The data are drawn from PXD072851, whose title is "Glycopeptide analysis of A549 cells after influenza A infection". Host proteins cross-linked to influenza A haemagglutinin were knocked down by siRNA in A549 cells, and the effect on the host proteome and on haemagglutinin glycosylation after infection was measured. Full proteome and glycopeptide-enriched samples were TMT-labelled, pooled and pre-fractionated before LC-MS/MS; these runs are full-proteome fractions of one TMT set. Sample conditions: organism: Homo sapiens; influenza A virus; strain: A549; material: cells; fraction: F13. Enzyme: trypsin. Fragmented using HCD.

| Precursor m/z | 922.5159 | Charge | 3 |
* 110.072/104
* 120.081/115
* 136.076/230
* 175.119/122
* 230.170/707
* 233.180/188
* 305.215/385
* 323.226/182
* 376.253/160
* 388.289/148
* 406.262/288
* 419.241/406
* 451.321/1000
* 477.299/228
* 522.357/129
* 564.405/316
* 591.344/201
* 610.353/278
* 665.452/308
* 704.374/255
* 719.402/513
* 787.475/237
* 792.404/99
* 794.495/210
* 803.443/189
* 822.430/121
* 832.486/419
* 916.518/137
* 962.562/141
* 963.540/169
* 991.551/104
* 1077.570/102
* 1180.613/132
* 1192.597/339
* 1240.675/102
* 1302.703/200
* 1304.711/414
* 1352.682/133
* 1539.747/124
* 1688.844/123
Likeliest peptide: [+304.2071]-TANQLMNDFAEK[+304.2071]ETLK[+304.2071]
How sure: high, 99%
Chemical formula: C103[13C]21H204N24[15N]6O37S
Calculated monoisotopic mass: 2764.5251 Da
Mass error: +0.3 ppm
Cleavages seen: 12 of 15
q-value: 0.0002
Precursor neutral mass: 2764.526 Da
Annotation: y1 +K[+304.2071] at 451.321; y2 +L at 564.405; y3 +T at 665.452; y4 +E at 794.495; y8(2+) at 787.475; b1 +[+304.2071]-T at 406.262; b2 +A at 477.299; b3 +N at 591.344; b4 +Q at 719.402; b5 +L at 832.486; b7 +MN at 1077.570; b8 +D at 1192.597; b11 +FAE at 1539.747; p-18(3+) at 916.518; imm(F) at 120.081; cleaved tag at 305.215